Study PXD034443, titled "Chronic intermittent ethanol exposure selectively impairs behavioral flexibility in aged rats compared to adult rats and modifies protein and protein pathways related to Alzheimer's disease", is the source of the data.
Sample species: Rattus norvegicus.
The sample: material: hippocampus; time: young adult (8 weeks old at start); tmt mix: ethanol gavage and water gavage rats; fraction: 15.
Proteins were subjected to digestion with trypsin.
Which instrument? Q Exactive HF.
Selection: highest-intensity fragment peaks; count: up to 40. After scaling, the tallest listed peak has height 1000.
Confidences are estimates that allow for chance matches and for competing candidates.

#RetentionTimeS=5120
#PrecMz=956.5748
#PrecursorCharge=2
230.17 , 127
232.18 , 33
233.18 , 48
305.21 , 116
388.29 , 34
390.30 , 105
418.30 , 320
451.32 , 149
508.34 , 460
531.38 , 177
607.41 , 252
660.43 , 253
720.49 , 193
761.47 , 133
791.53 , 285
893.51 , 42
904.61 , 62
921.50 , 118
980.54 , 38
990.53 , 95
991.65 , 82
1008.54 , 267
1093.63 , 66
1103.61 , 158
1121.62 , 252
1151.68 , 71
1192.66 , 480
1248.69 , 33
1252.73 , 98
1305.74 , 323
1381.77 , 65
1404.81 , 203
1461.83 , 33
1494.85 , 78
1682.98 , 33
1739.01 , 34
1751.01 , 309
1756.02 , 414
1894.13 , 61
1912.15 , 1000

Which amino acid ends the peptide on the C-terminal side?
K = lysine.

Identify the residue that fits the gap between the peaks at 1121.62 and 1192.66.
gap=71.04; residue=alanine (A); residue mass=71.04

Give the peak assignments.
intact tag 305.21; a1 390.30; b1 418.30; y1 451.32; y2 508.34; b2 531.38; y3 607.41; b3 660.43; y4 720.49; b4 761.47; y5 791.53; a5 893.51; y6 904.61; b5 921.50; a6 980.54; b6-H2O 990.53; y7 991.65; b6 1008.54; a7 1093.63; b7-H2O 1103.61; b7 1121.62; y8 1151.68; b8 1192.66; y9 1252.73; b9 1305.74; y10 1381.77; b10 1404.81; b11 1461.83; y11 1494.85; prec 1912.15

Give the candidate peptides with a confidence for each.
[+304.2071]-LLETC[+57.0215]SIALVGK[+304.2071]
Assignment confidence: very strong